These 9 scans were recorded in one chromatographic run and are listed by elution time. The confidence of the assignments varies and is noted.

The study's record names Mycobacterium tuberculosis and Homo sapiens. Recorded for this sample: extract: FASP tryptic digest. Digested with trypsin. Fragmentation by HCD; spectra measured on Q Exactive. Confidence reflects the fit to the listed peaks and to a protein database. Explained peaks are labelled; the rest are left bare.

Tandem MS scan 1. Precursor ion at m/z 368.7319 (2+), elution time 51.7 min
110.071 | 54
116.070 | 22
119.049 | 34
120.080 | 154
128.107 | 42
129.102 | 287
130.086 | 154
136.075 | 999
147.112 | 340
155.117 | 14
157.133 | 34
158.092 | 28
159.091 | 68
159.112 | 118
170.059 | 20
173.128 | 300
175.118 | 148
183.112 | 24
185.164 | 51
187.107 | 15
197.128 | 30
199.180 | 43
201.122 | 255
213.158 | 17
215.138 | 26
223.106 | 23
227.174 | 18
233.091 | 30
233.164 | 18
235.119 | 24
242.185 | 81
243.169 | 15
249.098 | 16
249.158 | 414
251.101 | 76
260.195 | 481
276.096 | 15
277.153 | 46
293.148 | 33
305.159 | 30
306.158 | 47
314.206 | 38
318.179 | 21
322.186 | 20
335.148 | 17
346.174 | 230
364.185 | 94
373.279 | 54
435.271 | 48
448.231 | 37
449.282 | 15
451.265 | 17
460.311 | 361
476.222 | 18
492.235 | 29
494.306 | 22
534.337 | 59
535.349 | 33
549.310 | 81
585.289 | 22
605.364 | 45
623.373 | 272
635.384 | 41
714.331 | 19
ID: unidentified

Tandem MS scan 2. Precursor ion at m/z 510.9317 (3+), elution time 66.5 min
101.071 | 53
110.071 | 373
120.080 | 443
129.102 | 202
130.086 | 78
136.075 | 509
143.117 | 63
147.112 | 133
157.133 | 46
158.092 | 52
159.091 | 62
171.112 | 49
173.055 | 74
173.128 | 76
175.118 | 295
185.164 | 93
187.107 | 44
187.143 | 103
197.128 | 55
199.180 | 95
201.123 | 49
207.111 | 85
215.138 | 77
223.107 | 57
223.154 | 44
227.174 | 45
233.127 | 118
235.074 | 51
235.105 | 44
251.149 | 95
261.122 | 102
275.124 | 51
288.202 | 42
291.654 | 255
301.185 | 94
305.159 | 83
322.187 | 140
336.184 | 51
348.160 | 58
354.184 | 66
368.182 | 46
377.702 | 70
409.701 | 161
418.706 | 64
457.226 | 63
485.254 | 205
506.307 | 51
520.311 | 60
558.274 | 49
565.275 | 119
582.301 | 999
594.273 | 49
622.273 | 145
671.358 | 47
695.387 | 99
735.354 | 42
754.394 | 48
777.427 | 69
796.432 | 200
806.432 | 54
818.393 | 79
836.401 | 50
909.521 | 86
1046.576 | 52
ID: not identified

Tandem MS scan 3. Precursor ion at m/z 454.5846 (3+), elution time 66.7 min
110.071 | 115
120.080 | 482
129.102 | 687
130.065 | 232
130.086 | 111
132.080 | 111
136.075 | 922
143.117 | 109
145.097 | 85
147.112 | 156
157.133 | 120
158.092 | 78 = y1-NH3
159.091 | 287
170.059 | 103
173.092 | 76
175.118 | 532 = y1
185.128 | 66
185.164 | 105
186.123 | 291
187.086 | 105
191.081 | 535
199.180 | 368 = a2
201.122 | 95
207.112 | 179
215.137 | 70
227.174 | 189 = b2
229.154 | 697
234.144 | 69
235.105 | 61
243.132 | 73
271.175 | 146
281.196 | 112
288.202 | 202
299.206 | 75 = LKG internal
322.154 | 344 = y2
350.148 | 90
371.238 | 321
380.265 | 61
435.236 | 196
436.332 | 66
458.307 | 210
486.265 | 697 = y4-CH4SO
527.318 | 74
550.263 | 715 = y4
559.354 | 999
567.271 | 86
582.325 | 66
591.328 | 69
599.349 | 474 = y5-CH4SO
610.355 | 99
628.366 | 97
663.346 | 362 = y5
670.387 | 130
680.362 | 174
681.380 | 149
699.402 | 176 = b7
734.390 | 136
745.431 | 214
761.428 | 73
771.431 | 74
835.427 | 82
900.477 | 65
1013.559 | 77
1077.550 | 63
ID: LLKGEASLEVM(ox)R (confidence 75%); alternatively LLKGESALEVM(ox)R (confidence 15%)
These differ by one swap of neighbours.

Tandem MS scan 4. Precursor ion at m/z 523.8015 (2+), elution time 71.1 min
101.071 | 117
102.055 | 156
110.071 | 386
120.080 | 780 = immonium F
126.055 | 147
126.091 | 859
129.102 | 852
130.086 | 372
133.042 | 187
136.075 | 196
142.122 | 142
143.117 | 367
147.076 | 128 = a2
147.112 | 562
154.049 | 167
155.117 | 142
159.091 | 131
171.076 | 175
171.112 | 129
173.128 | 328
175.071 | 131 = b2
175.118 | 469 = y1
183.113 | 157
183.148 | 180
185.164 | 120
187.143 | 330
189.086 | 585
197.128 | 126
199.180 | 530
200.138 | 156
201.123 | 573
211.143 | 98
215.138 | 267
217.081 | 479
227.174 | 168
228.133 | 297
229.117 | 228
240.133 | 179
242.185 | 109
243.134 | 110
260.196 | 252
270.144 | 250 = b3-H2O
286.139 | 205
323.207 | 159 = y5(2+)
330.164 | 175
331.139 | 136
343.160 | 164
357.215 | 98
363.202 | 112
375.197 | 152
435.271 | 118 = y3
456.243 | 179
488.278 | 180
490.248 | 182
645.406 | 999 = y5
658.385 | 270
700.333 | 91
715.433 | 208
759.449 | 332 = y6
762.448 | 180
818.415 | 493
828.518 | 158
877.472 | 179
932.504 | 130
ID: SSLNPILFR (confidence 80%)
Another precursor seems to contribute: LLC(cam)GLLAER, 2+, precursor 522.80. Ions: 227.17 -> b2; 375.20 -> y3; 488.28 -> y4; 658.39 -> y6; 818.42 -> y7

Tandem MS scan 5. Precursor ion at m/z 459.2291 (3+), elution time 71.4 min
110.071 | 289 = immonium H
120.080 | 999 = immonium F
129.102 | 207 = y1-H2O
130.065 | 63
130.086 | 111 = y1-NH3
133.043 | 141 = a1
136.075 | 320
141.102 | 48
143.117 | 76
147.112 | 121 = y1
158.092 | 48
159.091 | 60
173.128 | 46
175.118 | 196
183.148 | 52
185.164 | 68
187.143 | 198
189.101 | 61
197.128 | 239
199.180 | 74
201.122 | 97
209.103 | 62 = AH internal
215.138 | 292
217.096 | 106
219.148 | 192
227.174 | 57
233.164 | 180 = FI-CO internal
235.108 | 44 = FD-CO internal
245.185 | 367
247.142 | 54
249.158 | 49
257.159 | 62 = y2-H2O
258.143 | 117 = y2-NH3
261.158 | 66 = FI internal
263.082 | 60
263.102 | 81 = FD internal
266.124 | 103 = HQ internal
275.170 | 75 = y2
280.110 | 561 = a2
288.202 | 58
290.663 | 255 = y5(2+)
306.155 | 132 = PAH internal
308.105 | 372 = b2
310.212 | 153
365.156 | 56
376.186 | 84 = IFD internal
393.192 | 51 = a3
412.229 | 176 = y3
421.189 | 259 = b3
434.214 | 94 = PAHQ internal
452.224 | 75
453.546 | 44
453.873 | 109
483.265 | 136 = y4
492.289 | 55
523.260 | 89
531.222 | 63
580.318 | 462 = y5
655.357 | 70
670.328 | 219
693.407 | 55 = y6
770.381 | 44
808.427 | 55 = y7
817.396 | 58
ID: C(cam)FIFDLPAHQK (confidence 99%)
Calculated mass: 1374.6754 Da
Share of listed intensity explained: 58%
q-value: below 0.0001

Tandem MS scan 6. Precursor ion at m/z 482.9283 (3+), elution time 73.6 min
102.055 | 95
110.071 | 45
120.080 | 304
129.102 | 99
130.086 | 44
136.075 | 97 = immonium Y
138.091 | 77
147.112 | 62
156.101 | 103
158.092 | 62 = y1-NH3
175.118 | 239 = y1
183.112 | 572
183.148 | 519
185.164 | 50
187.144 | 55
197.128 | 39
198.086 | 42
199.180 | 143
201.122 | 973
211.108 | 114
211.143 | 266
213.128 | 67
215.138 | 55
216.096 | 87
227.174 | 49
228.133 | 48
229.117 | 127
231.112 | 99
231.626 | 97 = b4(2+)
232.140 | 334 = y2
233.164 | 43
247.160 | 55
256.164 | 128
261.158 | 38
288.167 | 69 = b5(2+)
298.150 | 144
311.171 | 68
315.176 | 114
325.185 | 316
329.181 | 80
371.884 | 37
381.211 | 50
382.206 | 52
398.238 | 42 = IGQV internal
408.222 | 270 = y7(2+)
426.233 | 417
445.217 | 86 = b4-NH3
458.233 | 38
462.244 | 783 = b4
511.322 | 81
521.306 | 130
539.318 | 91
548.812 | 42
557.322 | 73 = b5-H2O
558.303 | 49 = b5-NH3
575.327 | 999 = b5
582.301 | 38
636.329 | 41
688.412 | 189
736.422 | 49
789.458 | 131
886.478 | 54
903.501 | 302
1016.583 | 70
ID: AAYRIGQVQDIGR (confidence 70%)

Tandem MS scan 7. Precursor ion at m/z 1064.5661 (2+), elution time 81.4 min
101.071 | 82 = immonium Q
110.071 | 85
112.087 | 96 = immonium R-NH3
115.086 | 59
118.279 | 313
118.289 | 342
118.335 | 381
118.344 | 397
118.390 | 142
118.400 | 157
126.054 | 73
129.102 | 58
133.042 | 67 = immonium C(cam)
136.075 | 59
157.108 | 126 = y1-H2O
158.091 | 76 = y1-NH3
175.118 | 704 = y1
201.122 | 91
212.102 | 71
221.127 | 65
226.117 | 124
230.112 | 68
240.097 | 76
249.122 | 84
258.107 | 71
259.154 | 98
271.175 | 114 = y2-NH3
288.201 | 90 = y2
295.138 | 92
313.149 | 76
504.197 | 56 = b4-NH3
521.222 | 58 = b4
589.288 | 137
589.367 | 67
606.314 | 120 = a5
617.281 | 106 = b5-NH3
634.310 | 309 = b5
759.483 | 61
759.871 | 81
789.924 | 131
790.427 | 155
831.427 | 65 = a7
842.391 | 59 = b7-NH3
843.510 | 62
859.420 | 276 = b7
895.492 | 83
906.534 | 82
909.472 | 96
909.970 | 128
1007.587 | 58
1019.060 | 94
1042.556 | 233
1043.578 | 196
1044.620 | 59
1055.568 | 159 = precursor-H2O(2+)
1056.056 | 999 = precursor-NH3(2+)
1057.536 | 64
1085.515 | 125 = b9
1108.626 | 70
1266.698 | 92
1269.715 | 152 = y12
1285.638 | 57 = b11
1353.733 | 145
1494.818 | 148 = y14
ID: RFC(cam)GLPQPETVGQLGTVLR (confidence 90%)
Calculated mass: 2127.1259 Da
Share of listed intensity explained: 44%
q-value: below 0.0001

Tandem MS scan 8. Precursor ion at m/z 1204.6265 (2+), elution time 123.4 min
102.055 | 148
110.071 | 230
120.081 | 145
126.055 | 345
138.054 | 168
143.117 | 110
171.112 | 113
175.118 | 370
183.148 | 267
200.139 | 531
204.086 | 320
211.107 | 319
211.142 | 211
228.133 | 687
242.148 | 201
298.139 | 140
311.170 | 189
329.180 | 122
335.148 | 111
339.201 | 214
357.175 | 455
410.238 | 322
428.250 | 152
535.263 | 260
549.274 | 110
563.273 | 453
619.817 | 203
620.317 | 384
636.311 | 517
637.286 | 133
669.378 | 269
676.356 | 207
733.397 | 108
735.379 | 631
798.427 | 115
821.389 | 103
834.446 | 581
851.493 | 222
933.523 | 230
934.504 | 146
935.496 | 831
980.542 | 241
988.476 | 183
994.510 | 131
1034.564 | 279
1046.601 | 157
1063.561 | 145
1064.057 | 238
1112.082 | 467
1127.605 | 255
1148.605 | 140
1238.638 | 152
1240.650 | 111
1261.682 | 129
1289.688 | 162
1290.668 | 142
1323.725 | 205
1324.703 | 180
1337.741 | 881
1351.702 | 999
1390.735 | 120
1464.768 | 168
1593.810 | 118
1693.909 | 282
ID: unassigned

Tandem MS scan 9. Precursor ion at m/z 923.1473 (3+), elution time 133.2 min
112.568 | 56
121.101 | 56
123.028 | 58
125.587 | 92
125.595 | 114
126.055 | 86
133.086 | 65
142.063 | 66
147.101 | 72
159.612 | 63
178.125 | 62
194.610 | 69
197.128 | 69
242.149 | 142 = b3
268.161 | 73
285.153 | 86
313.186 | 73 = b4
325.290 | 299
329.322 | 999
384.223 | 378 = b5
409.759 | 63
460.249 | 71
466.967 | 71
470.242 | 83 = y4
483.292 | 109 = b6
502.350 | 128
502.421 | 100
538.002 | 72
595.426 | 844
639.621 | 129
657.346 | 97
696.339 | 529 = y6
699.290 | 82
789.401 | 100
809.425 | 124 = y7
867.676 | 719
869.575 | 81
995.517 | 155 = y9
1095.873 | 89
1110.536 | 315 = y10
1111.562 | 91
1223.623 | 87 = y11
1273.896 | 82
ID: AAVAAVLSPEEFM(ox)VLLDSVLPESAHR (confidence 90%)
Calculated mass: 2766.4262 Da
Share of listed intensity explained: 28%
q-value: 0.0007